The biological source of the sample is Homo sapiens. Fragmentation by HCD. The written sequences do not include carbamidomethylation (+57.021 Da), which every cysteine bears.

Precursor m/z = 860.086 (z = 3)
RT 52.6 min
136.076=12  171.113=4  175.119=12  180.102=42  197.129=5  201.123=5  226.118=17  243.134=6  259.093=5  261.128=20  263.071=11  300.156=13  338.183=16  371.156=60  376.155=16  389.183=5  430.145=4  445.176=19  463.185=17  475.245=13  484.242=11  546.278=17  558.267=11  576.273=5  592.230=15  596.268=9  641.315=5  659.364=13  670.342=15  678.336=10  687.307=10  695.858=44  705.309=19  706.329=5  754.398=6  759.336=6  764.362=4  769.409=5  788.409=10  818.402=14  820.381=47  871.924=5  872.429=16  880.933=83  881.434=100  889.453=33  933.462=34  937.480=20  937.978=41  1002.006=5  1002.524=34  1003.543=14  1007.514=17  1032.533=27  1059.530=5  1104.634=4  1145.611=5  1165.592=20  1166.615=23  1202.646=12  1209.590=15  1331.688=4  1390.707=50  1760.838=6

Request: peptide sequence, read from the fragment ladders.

Precursor m/z 860.086, charge 3+, neutral mass 2577.236 Da.

y ions, from the C-terminus, starting at water plus a proton (19.018):
y1 175.119: +156.101 = R
y2 338.183: +163.064 = Y
y3 475.245: +137.062 = H
y4 546.278: +71.033 = A
y5 659.364: +113.086 = L/I
y6 788.409: +129.045 = E
y7 889.453: +101.044 = T
y8 1002.524: +113.071 = L/I
y9 1165.592: +163.068 = Y
y11 1390.707: +225.115 = a gap, perhaps P + Q
y(n) 1760.838: +370.131 = a gap of unknown composition
How far from the last y ion to MH+? 817.41 = a gap of unknown composition

We read the b series from the N-terminus, starting from a proton (1.007):
b2 261.128: +260.121 = a gap, perhaps L/I + M(+15.99), or P + Y
b3 376.155: +115.027 = D
b4 463.185: +87.030 = S
b5 576.273: +113.088 = L/I
b6 705.309: +129.036 = E
b7 818.402: +113.093 = L/I

What the steps support is [260.121]DSLEL[370.131][225.115]YLTELAHYR; they leave the rest open. Mass does not tell L from I, so L stands for either.

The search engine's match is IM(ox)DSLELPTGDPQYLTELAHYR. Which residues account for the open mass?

- IM(ox): calculated 260.119, observed 260.121
- PTGD: calculated 370.149, observed 370.131
- PQ: calculated 225.111, observed 225.115
Its calculated mass is 2577.242 Da, and the precursor gives 2577.236.

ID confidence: secure, 99%
Annotation:
136.08 Y immonium
175.12 y1
197.13 b2-CH4SO
201.12 internal-SL
226.12 internal-PQ
243.13 internal-LE
261.13 b2
263.07 internal-M(ox)D
338.18 y2
371.16 internal-PTGD
376.16 b3
389.18 internal-PQY
445.18 b4-H2O
463.19 b4
475.25 y3
546.28 y4
558.27 b5-H2O
576.27 b5
596.27 internal-PTGDPQ
641.32 b6-CH4SO
659.36 y5
687.31 b6-H2O
695.86 y11(2+)
705.31 b6
754.40 b7-CH4SO
788.41 y6
818.40 b7
871.92 y15-H2O(2+)
872.43 y7-NH3
880.93 y15(2+)
881.43 y15(2+)+i
889.45 y7
937.48 y16(2+)
937.98 y16(2+)+i
1002.01 y17(2+)
1002.52 y8
1165.59 y9
1390.71 y11
1760.84 y15